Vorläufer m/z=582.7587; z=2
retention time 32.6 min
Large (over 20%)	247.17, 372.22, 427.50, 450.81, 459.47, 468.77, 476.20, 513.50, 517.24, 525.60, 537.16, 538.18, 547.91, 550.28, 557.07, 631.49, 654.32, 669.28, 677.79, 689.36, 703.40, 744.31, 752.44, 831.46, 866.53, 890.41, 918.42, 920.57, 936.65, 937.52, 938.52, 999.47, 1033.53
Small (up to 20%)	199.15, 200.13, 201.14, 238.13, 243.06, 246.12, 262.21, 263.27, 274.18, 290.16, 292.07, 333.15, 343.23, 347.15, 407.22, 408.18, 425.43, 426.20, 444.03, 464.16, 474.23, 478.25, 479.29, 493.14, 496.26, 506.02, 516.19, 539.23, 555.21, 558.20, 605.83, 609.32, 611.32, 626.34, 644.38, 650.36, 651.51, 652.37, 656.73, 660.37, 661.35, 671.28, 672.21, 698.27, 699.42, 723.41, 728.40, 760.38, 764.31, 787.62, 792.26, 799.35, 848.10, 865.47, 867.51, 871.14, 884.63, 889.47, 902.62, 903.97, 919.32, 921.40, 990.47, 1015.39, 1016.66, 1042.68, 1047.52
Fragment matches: b2+ at 247.17; y2+ at 290.16; y3+ at 476.20; b6-H2O+ at 671.28; b6+ at 689.36; y5+ at 703.40; y6+ at 831.46; y7+ at 918.42; y7+ iso1 at 919.32; b8+ at 990.47; y8+ at 1033.53
Putative peptide: MDSQQVWDR, 99%
Theoretical neutral mass: 1163.5030 Da; Error: -0.1 ppm; Matched intensity: 20%; Protein: A disintegrin and metalloproteinase with thrombospondin motifs 13 (ADAMTS13, Q76LX8); Organism: Homo sapiens; Neutral mass: 1163.503 Da; Order not shown by the fragments: Q5-V6

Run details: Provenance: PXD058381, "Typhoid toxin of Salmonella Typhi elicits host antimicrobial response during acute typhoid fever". The origin of the sample is Homo sapiens. The sample: material: blood plasma, immunodepleted of 14 abundant proteins. Digestion of the proteins employed trypsin. The instrument in this experiment was LTQ Orbitrap Elite; ions were fragmented by CID. The fragment scans are low resolution (about ±0.5 m/z).